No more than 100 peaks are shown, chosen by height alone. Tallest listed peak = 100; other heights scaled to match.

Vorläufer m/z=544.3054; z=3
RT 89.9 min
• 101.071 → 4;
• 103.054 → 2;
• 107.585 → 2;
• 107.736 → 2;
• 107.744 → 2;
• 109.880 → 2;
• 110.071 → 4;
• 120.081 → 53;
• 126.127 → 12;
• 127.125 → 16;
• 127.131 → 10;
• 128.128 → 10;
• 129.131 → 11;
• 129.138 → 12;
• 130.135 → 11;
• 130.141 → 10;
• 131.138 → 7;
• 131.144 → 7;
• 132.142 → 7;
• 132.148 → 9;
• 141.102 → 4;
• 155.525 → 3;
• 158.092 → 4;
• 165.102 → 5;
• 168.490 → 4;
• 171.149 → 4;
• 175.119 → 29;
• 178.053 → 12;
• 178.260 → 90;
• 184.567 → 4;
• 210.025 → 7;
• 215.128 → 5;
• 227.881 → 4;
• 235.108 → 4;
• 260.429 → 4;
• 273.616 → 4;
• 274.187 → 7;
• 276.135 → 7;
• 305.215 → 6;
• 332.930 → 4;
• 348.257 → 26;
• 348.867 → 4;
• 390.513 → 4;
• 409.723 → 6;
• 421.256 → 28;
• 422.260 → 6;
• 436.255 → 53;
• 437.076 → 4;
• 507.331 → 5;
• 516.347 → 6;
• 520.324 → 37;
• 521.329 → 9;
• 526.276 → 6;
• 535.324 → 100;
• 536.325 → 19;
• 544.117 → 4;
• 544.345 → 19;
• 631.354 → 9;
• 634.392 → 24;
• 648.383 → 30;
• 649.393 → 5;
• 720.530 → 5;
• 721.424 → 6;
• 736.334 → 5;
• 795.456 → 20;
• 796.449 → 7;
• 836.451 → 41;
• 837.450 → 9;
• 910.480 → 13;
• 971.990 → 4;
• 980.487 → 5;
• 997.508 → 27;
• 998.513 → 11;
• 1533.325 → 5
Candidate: [TMTpro]-MVVSDFQVFVR
Reliability: 99%
Competing matches: n/a
Modifications: a TMTpro tag on the N-terminus; Precursor mass error: +4.3 ppm; Bond coverage: 10 of 10; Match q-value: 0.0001; Species: Mus musculus; Observed mass: 1629.894 Da
Fragment ions: immonium Q (101.071), immonium F (120.081), tag reporter (126.127), tag reporter (127.125), tag reporter (127.131), tag reporter (128.128), tag reporter (129.131), tag reporter (129.138), tag reporter (130.135), tag reporter (130.141), tag reporter (131.138), tag reporter (131.144), tag reporter (132.142), tag reporter (132.148), y1-NH3 (158.092), y1 (175.119), y2 (274.187), int(FQ) (276.135), intact tag (305.215), y3 (421.256), y3 13C (422.260), b1 (436.255), a2 (507.331), y4 (520.324), y4 13C (521.329), b2 (535.324), b2 13C (536.325), y5-NH3 (631.354), b3 (634.392), y5 (648.383), b4 (721.424), y6 (795.456), b5 (836.451), b5 13C (837.450), y7 (910.480), y8-NH3 (980.487), y8 (997.508), y8 13C (998.513)

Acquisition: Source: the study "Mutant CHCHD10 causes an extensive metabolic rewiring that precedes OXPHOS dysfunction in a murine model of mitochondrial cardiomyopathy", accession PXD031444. This sample is of Mus musculus origin. The sample: material: heart. Digestion was done with trypsin. Note that the data were acquired on Orbitrap Fusion Lumos with HCD fragmentation.